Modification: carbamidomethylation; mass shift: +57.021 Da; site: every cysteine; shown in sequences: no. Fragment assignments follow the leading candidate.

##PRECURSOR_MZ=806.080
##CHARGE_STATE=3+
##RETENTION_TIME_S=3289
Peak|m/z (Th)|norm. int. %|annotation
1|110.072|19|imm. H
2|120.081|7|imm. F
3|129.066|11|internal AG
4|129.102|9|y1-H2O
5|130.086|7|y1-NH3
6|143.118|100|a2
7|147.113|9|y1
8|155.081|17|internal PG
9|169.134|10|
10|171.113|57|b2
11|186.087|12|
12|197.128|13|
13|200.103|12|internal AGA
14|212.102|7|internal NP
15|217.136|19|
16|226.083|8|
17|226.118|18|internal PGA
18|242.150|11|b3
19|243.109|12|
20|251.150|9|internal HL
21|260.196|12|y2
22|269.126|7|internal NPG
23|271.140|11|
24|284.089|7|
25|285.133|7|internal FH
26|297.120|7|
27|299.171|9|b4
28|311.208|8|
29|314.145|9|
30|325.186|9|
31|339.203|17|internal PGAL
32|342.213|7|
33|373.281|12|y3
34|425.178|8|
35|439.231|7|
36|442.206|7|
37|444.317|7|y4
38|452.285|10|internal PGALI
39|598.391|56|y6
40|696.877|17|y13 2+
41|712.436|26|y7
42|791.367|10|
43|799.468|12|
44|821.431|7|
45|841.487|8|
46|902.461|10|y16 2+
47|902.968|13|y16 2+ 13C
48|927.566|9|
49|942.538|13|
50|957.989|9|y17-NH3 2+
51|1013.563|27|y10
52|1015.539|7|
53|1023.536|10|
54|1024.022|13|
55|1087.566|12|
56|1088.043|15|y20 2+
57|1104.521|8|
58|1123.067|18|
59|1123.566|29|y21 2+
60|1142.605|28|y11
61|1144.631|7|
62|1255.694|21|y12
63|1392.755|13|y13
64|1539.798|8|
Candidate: AVAGAN[+0.9840]QYTFHLEATENPGALIK
Match confidence: 55%
Alternative assignments: AVAGANQ[+0.9840]YTFHLEATENPGALIK, probability 30%; AVAGANQYTFHLEATENPGALIK isolated at M+1, probability 15%
From protein: Ribulose-phosphate 3-epimerase (RPE, Q96AT9)

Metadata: The sample under study is from Homo sapiens. Ions fragmented via HCD.